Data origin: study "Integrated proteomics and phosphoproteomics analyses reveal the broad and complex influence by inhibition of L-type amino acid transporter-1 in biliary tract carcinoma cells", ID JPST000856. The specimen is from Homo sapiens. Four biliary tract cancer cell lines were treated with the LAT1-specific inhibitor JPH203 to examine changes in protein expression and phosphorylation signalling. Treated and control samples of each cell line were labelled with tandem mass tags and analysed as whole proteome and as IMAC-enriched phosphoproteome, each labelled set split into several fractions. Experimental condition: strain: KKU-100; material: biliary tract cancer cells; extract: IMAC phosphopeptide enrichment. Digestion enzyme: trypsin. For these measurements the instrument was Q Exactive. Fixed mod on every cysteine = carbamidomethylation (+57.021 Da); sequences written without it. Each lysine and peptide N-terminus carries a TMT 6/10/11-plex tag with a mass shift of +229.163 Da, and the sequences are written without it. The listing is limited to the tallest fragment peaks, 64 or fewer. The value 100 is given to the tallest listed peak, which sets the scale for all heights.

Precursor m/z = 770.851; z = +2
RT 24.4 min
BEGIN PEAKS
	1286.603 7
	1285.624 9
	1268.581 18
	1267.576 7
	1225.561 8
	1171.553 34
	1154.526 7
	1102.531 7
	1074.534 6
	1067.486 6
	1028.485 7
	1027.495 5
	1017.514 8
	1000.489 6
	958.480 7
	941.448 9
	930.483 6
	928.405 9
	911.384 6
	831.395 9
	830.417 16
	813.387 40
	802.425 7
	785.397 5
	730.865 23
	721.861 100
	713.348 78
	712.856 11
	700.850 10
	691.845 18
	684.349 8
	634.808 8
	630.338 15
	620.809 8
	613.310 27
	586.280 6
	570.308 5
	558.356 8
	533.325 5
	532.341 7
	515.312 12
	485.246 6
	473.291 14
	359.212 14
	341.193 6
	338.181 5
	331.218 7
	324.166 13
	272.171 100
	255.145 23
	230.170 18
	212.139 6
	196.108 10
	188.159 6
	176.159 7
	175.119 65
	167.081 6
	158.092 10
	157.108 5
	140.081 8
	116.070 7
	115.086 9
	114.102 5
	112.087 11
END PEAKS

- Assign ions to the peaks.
  m/z 175.119: y1
m/z 272.171: y2
m/z 359.212: b1
m/z 515.312: b2
m/z 630.338: b3
m/z 830.417: b5
m/z 958.480: b6
m/z 1102.531: b8
m/z 157.108: y1-H2O
m/z 158.092: y1-NH3
m/z 255.145: y2-NH3
m/z 341.193: y3-H3PO4
m/z 485.246: y5-H3PO4
m/z 928.405: y9-H3PO4
m/z 613.310: b3-NH3
m/z 684.349: b4-NH3
m/z 813.387: b5-NH3
m/z 941.448: b6-NH3
m/z 1027.495: b7-H2O
m/z 1028.485: b7-NH3
m/z 1171.553: b9-H3PO4
m/z 586.280: b9-H3PO4^2
m/z 634.808: b10-H3PO4^2
m/z 331.218: a1
m/z 802.425: a5
m/z 930.483: a6
m/z 1074.534: a8
m/z 721.861: prec-H3PO4^2
m/z 112.087: imm. R-NH3
m/z 230.170: tag ion

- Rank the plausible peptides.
    ERDAEQSGS[+79.9663]PR (prob. 99%)

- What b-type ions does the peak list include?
  b1, b2, b3, b5, b6 and b8.

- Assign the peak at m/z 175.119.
  m/z 175.119 is labelled y1, which refers to the last residue (R), charge 1+.

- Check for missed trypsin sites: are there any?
  1 left uncut: after R2.